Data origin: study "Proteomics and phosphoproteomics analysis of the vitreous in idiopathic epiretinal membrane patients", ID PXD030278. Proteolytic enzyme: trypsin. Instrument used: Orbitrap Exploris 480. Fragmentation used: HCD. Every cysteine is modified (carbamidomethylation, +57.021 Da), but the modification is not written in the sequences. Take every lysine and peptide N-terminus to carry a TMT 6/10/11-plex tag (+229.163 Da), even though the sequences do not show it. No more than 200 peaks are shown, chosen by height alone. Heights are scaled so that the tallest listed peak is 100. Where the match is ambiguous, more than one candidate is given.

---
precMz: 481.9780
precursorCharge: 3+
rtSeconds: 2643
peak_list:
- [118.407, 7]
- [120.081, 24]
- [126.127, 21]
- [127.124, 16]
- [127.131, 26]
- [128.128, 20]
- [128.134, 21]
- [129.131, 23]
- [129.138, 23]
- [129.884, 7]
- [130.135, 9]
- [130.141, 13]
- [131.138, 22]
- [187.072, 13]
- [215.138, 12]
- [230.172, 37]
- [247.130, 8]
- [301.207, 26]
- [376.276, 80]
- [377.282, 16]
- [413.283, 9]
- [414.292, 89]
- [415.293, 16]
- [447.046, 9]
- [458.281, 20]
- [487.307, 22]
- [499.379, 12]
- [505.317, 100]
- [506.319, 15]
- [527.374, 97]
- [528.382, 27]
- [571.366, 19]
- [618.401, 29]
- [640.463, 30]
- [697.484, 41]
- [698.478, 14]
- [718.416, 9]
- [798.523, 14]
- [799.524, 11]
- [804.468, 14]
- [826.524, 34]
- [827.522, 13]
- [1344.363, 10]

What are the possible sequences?
* ALILGELEK - 99%

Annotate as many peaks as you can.
505.317 y2, 527.374 b3, 414.292 b2, 376.276 y1, 697.484 b5, 230.172 tag ion, 826.524 b6, 640.463 b4, 618.401 y3, 528.382 b3+i, 127.131 reporter, 301.207 b1, 129.131 reporter, 129.138 reporter, 131.138 reporter, 487.307 y2-H2O, 128.134 reporter, 126.127 reporter, 128.128 reporter, 415.293 b2+i, 127.124 reporter, 377.282 y1+i, 506.319 y2+i, 804.468 y5, 130.141 reporter, 187.072 int. GE, 827.522 b6+i, 499.379 a3, 130.135 reporter

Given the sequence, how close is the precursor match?
The theoretical value, m/z 481.9777, yields a relative error of +0.5 ppm.